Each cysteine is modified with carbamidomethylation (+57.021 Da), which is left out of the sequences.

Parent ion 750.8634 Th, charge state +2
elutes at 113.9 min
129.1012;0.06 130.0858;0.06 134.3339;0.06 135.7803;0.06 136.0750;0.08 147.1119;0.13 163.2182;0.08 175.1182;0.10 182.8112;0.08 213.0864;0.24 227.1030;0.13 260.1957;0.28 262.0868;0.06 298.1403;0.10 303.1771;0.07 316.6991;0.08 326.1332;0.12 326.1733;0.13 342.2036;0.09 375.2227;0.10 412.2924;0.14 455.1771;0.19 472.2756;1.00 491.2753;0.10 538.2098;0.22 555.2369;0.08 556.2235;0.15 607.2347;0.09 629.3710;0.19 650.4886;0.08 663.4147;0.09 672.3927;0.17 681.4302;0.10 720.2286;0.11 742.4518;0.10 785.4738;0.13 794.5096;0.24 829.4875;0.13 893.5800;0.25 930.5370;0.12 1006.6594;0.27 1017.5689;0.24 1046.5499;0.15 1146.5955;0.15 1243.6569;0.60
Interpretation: [Gln->pyro-Glu]-QDVETCLSIPDIK
Est. probability: 0.99
Lower-ranked matches: none
PTMs: cyclisation to pyroglutamate on the N-terminus
Monoisotopic mass: 1499.7178 Da
Share of listed intensity explained: 40%
Bonds covered: 9 of 12
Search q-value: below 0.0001
Source protein: ADP-ribosylation factor-related protein 1 (ARFRP1, Q13795)
Measured neutral mass: 1499.712 Da
Order not shown by the fragments: Q1-V3, S8-I9
Peak assignments: 129.1012 -> y1-18, 130.0858 -> y1-17, 147.1119 -> y1, 260.1957 -> y2, 298.1403 -> a3, 326.1332 -> b3, 375.2227 -> y3, 455.1771 -> b4, 472.2756 -> y4, 538.2098 -> b5-18, 556.2235 -> b5, 672.3927 -> y6, 785.4738 -> y7, 1046.5499 -> y9

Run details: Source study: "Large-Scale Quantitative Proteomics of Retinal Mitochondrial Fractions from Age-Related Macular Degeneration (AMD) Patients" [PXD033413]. Organism: Homo sapiens. Conditions of this sample: material: retinal pigment epithelium, organelle-enriched fraction; clinical group: early AMD (Minnesota Grading System stage 2). Proteins were proteolysed with trypsin. Instrument = Orbitrap Fusion Lumos.